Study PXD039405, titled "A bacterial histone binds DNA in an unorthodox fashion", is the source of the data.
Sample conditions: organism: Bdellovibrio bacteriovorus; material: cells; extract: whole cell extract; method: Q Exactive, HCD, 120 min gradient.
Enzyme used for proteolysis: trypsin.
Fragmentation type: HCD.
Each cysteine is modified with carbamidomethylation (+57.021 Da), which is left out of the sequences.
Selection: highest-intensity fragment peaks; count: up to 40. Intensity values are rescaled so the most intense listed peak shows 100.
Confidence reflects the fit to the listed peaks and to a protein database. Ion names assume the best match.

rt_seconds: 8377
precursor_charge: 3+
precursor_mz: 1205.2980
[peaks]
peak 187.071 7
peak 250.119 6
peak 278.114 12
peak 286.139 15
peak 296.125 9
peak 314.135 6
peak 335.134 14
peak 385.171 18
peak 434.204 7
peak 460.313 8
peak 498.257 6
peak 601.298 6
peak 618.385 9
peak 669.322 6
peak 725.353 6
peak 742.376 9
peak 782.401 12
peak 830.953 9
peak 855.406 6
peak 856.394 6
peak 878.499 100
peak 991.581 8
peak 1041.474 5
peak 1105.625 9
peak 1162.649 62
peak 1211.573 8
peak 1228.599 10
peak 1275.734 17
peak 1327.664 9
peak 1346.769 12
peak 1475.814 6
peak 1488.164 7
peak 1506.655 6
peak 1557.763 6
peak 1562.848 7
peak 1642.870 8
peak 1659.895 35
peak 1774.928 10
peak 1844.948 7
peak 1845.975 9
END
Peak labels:
460.31 y4
618.39 y6 +SA
878.50 y8 +PY
991.58 y9 +I
1105.63 y10 +N
1162.65 y11 +G
1275.73 y12 +I
1346.77 y13 +A
1475.81 y14 +E
1562.85 y15 +S
1659.90 y16 +P
187.07 b2 +GE
286.14 b3 +V
742.38 b8
1228.60 b13
1327.66 b14 +V
1557.76 b16 +TE
1642.87 y16-NH3
725.35 b8-NH3
855.41 b9-H2O
856.39 b9-NH3
1041.47 b11-NH3
1211.57 b13-NH3
296.13 int. PSE-H2O
314.14 int. PSE
385.17 int. PSEA
498.26 int. PSEAI
Sequence: GEVLGTNAMGQGIVTELVANPSEAIGNIPYSASLLK, probability 99%
Formula: C158H261N41O53S; Precursor mass error: +0.3 ppm; Matched intensity: 79%; Cleavages seen: 17 of 35; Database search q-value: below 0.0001; Source protein: Uncharacterized protein (B9G79_17555, A0A1Z3NCT6); Protein positions: 202-237; Protein's organism: Bdellovibrio bacteriovorus; Order not shown by the fragments: G1-E2, L4-A8, M9-I13, T15-E16, L17-N20, P29-Y30, S31-A32, S33-K36